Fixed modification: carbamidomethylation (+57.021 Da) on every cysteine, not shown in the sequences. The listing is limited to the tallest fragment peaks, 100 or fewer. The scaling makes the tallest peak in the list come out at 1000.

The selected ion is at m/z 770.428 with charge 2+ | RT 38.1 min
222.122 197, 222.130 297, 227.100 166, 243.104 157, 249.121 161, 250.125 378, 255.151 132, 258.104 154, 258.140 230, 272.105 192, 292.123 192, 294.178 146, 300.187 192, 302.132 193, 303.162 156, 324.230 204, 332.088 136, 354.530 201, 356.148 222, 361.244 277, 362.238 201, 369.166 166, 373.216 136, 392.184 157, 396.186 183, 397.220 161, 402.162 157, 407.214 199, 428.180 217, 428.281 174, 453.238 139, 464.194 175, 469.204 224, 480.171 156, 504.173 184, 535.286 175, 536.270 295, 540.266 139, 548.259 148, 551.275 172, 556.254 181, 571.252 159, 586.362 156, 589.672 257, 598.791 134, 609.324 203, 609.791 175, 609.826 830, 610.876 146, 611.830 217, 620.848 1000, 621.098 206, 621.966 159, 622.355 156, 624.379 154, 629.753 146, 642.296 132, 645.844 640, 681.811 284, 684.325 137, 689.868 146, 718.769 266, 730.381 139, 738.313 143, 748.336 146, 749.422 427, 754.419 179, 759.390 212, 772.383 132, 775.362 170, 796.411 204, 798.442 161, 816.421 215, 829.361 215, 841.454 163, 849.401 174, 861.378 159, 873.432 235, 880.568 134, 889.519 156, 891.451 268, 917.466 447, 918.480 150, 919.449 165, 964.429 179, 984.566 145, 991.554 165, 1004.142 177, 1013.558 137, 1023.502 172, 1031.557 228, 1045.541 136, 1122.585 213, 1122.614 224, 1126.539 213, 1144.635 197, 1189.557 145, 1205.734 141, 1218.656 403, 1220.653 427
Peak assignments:
  373.216 y3 +PTR
  759.390 y7
  816.421 y8 +G
  917.466 y9 +T
  620.848 y12^2 +PLI
  397.220 b3 +WLP
  611.830 y12-H2O^2
Peptide: WLPLITGSEGLPTR - 90%
Molecular formula: C71H114N18O20 | Explained intensity: 11% | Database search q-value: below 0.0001 | Taxon: Mus musculus | Order not fixed by the main ion series: W1-L2, S8-L11, P12-R14

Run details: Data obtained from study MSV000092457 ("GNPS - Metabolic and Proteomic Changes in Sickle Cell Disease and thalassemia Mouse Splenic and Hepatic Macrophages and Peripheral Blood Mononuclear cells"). The sample comes from Mus musculus. Sample conditions: material: spleen macrophages; health: beta-thalassemia; genotype: Hbbth3/+ (heterozygous beta1/beta2 globin deletion). Protease: trypsin. Instrument of acquisition: timsTOF Pro 2.